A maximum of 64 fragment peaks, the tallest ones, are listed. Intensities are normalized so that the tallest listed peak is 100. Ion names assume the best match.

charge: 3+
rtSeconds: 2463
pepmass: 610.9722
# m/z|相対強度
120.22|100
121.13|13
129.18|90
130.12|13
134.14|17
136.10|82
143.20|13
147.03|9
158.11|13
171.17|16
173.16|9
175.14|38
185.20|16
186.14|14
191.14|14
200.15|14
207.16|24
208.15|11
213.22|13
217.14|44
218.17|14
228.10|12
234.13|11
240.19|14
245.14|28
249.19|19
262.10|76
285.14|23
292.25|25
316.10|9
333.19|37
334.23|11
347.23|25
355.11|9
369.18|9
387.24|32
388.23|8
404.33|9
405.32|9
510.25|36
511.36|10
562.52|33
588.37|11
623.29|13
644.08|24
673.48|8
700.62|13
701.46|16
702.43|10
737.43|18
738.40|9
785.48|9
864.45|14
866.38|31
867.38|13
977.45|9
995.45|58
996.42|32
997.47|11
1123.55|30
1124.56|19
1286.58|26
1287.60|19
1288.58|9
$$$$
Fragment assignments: nothing assigned
First choice: no reliable match
Neutral mass: 1829.895 Da

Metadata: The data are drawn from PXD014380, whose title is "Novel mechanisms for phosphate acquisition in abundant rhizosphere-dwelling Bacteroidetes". Material from Flavobacterium sp. 316 was analysed. The study asks how rhizosphere Flavobacterium acquire phosphorus. The model strain Flavobacterium johnsoniae DSM2064 was grown in triplicate cultures in minimal medium with replete or deplete phosphate, and proteins were analysed by label-free shotgun proteomics. Experimental condition: strain: DSM2064 (UW101); treatment: phosphate deplete; dose: 50 µM KH2PO4; medium: Minimal A medium with glucose. The digestion used trypsin. The experiment used Orbitrap Fusion ETD as its mass spectrometer. Fragment masses are of low resolution, good to about 0.5 m/z.